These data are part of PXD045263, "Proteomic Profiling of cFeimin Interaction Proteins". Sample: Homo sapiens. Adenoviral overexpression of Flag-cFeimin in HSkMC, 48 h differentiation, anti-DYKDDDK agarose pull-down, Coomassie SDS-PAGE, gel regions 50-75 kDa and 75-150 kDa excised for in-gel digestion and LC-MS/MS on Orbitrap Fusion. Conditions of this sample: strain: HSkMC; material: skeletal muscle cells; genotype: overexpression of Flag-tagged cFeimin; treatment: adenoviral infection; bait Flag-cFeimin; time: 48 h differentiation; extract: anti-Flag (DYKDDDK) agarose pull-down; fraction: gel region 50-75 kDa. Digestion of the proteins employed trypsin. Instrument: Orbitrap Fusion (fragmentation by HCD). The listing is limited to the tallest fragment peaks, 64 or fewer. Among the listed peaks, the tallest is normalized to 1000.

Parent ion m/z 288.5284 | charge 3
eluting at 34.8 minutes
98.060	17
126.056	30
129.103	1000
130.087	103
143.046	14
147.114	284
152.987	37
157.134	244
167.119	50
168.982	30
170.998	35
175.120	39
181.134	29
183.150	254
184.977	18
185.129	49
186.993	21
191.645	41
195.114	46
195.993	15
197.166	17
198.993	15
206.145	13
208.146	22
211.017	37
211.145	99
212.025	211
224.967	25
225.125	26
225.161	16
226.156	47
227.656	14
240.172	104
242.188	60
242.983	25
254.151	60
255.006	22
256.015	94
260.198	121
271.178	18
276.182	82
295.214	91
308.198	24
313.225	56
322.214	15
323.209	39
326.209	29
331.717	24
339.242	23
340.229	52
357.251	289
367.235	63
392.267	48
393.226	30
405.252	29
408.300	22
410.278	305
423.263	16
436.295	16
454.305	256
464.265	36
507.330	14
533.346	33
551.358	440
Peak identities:
147.11: y1
260.20: y2
357.25: y3
454.31: y4
227.66: y4²⁺
551.36: y5
276.18: y5²⁺
340.23: y6²⁺
185.13: b2
313.23: b3
410.28: b4
507.33: b5
129.10: y1-H2O
130.09: y1-NH3
242.19: y2-H2O
339.24: y3-H2O
436.30: y4-H2O
331.72: y6-NH3²⁺
167.12: b2-H2O
295.21: b3-H2O
392.27: b4-H2O
157.13: a2
183.15: int. PI-CO
195.11: int. PP
211.15: int. PI
226.16: int. KP
308.20: int. PPI
323.21: int. KPP
405.25: int. PPPI
Peptide matches:
1) ALKPPPIK (prob. 99%)
Bonds covered: 6 of 7 | From protein: X-ray repair cross-complementing protein 6 (XRCC6, P12956) | Species: Homo sapiens